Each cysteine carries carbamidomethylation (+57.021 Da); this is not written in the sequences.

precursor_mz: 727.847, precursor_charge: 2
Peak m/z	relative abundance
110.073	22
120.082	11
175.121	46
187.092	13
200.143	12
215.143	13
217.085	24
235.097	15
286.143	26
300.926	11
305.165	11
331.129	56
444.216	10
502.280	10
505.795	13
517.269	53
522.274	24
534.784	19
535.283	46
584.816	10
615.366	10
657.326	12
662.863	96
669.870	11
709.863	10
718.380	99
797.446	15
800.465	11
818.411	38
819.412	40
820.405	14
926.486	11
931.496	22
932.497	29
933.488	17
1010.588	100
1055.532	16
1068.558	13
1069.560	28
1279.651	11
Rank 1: MMGDGYAVIPTDGK
Confidence: 0.60
Runners-up: something unlisted (prob. 0.40)
Peaks accounted for:
y5	517.269
a2	235.097
y8	800.465

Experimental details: Conditions of this sample: material: bacterial cells; medium: meat simulation medium; time: exponential growth phase. For digestion, trypsin was used. Which instrument and fragmentation? Q Exactive HF-X and HCD.